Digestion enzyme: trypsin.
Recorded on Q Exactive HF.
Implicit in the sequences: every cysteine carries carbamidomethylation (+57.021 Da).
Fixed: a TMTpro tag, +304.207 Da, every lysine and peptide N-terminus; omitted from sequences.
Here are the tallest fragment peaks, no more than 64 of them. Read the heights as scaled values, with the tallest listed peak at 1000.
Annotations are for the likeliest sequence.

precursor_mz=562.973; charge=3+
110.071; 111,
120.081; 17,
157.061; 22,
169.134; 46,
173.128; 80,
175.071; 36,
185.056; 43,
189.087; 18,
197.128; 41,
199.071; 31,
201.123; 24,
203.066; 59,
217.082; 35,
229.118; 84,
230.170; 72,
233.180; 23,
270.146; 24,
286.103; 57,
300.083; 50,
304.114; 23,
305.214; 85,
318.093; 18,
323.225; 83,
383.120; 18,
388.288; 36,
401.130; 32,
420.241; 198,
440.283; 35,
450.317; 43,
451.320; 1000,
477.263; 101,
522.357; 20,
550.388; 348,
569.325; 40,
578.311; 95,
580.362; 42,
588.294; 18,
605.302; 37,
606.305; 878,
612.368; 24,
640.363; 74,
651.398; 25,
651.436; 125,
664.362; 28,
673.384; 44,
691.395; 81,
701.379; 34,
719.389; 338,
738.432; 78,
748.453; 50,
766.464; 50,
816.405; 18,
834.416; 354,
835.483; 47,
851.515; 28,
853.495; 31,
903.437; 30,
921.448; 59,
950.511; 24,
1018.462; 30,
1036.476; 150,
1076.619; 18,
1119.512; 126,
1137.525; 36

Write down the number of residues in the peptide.
10 residues long.

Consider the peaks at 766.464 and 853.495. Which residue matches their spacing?
Difference 87.031, in line with serine (S) (residue mass 87.032).

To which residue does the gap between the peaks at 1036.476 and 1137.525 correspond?
Delta = 101.049; match: threonine (T) (residue mass 101.048).

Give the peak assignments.
451.320 [y1]; 550.388 [y2]; 651.436 [y3]; 766.464 [y4]; 853.495 [y5]; 420.241 [b1]; 477.263 [b2]; 606.305 [b3]; 719.389 [b4]; 834.416 [b5]; 921.448 [b6]; 1036.476 [b7]; 1137.525 [b8]; 748.453 [y4-H2O]; 835.483 [y5-H2O]; 950.511 [y6-H2O]; 588.294 [b3-H2O]; 701.379 [b4-H2O]; 816.405 [b5-H2O]; 903.437 [b6-H2O]; 1018.462 [b7-H2O]; 1119.512 [b8-H2O]; 578.311 [a3]; 691.395 [a4]; 173.128 [internal-TV-CO]; 175.071 [internal-DS-CO]; 185.056 [internal-DS-H2O]; 189.087 [internal-DT-CO]; 199.071 [internal-DT-H2O]; 201.123 [internal-TV]; 203.066 [internal-DS]; 217.082 [internal-DT]; 229.118 [internal-ID]; 286.103 [internal-SDT-H2O]; 300.083 [internal-DSD-H2O]; 304.114 [internal-SDT]; 318.093 [internal-DSD]; 305.214 [cleaved tag]

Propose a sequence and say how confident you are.
* N(deam)GEIDSDTVK	0.99